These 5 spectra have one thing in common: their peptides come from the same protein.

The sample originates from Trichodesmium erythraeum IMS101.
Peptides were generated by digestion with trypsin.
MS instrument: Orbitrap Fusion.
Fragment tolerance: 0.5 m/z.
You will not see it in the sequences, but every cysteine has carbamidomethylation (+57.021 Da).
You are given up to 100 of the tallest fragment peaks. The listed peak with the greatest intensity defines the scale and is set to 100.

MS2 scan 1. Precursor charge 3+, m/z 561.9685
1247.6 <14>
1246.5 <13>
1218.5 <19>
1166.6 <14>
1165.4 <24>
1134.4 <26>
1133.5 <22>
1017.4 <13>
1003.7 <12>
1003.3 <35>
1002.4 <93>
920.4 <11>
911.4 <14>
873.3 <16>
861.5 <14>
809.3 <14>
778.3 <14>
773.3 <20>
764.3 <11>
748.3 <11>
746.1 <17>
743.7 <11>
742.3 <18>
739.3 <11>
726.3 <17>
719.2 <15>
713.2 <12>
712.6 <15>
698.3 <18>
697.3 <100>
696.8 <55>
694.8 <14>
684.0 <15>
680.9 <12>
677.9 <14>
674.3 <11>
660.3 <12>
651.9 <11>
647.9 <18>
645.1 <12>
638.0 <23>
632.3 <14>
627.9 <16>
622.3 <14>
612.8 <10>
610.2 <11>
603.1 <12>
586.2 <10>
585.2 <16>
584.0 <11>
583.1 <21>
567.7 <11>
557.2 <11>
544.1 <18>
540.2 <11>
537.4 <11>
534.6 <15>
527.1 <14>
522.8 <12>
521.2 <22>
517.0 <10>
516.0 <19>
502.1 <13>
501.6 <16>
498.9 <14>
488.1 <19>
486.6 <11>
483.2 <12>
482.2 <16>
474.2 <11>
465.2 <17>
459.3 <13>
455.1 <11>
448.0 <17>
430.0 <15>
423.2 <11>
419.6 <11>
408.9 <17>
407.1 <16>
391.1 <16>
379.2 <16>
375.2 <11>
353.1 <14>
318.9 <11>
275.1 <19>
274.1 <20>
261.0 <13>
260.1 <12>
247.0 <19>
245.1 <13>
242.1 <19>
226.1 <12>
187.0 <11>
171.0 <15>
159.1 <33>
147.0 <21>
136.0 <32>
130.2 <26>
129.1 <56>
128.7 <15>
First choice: KYPVREPFFEMLK (very strong)
Ions assigned: 697.3 [y11^2+] | 129.1 [y1-H2O] | 136.0 [Imm-Y] | 147.0 [y1] | 274.1 [b2-H2O] | 773.3 [b6] | 488.1 [b4] | 242.1 [y2-H2O] | 391.1 [y3] | 911.4 [y7] | 778.3 [y12^2+] | 1017.4 [b8] | 260.1 [y2]

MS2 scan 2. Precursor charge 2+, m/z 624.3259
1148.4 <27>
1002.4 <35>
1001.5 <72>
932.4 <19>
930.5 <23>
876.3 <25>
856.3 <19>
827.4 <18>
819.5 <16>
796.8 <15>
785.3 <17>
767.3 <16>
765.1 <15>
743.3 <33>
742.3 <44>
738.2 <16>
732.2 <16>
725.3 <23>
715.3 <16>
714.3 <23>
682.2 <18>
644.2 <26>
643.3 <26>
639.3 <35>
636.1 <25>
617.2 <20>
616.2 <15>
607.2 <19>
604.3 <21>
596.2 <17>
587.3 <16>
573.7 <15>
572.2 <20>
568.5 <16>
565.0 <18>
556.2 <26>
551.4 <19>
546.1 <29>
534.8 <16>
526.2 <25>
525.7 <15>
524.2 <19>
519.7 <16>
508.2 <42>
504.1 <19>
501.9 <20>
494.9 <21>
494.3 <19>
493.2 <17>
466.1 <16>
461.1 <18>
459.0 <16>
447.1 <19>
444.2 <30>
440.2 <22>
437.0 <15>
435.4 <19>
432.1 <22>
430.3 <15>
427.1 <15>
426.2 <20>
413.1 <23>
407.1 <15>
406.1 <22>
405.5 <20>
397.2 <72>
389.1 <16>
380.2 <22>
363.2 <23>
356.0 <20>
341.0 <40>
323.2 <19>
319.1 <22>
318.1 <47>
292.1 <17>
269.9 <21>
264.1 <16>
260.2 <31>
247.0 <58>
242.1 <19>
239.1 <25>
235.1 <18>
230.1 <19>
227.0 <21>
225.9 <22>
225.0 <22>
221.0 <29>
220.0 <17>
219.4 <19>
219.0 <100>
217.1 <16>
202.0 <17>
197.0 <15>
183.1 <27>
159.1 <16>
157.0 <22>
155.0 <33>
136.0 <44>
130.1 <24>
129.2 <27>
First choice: M[+15.9949]VAYQLEHIK (very strong)
Ions assigned: 219.0 [a2] | 397.2 [y3] | 1001.5 [y8] | 247.0 [b2] | 318.1 [b3] | 136.0 [Imm-Y] | 639.3 [y5] | 1002.4 [y8 isotope] | 260.2 [y2] | 526.2 [y4] | 930.5 [y7] | 380.2 [y3-NH3] | 242.1 [y2-H2O] | 767.3 [y6]

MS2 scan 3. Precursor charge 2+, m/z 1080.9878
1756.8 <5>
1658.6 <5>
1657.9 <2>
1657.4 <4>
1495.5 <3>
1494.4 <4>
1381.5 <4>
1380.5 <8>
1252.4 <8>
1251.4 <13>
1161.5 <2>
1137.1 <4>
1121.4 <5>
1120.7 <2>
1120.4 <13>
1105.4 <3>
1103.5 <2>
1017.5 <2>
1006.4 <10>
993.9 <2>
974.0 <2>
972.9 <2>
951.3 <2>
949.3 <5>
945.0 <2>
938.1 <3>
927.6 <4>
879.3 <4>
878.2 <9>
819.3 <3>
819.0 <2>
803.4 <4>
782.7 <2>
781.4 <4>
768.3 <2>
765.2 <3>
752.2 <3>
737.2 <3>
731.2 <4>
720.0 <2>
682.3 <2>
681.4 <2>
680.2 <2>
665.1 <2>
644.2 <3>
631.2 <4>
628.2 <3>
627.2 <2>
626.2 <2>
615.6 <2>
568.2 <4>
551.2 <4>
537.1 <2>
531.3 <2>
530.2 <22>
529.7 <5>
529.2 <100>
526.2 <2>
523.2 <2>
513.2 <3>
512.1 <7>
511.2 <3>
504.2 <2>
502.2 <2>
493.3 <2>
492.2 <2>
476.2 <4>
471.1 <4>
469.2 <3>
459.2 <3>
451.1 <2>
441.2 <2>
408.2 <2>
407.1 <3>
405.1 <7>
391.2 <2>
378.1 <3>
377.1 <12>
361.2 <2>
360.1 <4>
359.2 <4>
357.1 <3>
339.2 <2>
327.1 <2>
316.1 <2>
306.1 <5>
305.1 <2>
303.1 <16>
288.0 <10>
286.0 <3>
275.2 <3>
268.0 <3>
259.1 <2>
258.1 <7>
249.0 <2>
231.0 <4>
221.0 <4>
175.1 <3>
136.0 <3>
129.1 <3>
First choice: FTGVVYNEMNGAFSDPEQR (very strong)
Ions assigned: 529.2 [y4] | 303.1 [y2] | 1251.4 [y11] | 1120.4 [y10] | 377.1 [a4] | 288.0 [b3-H2O] | 1006.4 [y9] | 878.2 [y7] | 1380.5 [y12] | 1252.4 [y11 isotope] | 405.1 [b4] | 512.1 [y4-NH3] | 949.3 [y8] | 306.1 [b3] | 1756.8 [y15] | 731.2 [y6] | 879.3 [y7 isotope] | 231.0 [b2-H2O] | 1494.4 [y13] | 1381.5 [y12 isotope] | 781.4 [b7] | 476.2 [a5] | 221.0 [a2] | 644.2 [y5] | 175.1 [y1] | 511.2 [y4-H2O] | 286.0 [y2-NH3] | 1495.5 [y13 isotope] | 136.0 [Imm-Y] | 513.2 [y4-NH3 isotope] | 504.2 [b5] | 627.2 [y5-NH3] | 249.0 [b2] | 626.2 [y5-H2O] | 1103.5 [y10-NH3]

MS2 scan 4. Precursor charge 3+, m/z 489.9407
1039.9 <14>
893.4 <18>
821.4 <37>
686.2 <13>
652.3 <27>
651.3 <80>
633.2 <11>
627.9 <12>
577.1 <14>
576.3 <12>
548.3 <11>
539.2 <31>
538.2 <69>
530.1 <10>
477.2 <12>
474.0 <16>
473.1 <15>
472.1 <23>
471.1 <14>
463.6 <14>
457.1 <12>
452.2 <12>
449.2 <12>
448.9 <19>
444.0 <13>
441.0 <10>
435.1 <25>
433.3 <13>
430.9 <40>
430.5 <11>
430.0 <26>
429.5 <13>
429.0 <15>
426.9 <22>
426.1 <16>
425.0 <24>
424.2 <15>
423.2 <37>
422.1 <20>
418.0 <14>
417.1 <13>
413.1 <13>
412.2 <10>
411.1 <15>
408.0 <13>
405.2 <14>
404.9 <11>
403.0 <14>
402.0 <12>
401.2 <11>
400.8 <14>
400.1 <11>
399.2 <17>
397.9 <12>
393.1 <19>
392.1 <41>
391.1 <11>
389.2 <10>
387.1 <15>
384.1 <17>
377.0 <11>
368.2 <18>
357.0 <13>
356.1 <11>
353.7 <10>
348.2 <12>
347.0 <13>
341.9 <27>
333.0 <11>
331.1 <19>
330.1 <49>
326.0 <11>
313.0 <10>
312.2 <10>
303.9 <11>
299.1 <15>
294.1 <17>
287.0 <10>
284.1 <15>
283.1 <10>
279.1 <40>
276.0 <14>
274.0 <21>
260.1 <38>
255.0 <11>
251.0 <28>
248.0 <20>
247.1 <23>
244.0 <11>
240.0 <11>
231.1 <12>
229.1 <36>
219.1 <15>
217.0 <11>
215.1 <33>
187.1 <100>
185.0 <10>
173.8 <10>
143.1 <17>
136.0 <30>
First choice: TLDVFAGLIDYLK (very strong)
Ions assigned: 187.1 [a2] | 651.3 [y5] | 538.2 [y4] | 330.1 [b3] | 260.1 [y2] | 821.4 [y7] | 423.2 [y3] | 215.1 [b2] | 539.2 [y4 isotope] | 136.0 [Imm-Y] | 652.3 [y5 isotope] | 411.1 [y7^2+ or b4-H2O] | 405.2 [y3-H2O] | 576.3 [b5]

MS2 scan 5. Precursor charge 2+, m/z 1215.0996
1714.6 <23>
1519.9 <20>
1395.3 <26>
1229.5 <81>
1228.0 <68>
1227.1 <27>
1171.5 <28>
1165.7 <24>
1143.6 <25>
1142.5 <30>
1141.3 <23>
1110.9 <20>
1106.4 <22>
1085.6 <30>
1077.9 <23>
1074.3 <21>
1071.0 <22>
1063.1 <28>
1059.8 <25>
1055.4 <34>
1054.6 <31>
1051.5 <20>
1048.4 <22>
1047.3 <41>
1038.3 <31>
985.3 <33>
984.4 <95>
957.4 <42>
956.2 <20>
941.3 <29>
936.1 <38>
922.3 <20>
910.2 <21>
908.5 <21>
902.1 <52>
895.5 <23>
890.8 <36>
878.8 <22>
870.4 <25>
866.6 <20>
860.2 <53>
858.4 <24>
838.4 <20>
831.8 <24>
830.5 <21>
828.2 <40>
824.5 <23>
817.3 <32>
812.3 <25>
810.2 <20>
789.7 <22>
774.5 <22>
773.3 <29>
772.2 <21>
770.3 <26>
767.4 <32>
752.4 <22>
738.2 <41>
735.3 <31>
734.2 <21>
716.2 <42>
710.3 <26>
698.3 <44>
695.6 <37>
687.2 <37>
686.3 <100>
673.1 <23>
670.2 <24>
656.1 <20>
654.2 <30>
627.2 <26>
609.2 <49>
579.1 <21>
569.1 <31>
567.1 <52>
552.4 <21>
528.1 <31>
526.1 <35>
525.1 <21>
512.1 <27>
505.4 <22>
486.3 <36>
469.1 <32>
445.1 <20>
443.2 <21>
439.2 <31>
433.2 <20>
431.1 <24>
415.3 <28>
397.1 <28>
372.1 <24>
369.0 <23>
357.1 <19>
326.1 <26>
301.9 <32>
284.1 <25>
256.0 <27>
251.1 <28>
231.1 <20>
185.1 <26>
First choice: IATEATELEIESGTPNSPEEIAK (very strong)
Ions assigned: 686.3 [y6] | 984.4 [y9] | 1229.5 [y12] | 698.3 [b7-H2O] | 716.2 [b7] | 687.2 [y6 isotope] | 486.3 [b5] | 985.3 [y9 isotope] | 1142.5 [y11] | 773.3 [y7] | 397.1 [b4-H2O] | 415.3 [b4] | 185.1 [b2] | 1143.6 [y11 isotope] | 870.4 [y8-NH3] | 443.2 [y4-NH3]

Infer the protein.
Peptidase M16C associated (Tery_1179, Q116N7).

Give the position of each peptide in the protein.
MVAYQLEHIK (31-40), KYPVREPFFEMLK (85-97), FTGVVYNEMNGAFSDPEQR (167-185), IATEATELEIESGTPNSPEEIAK (503-525), TLDVFAGLIDYLK (870-882).

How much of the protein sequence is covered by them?
78 of 987 residues, which is 8%.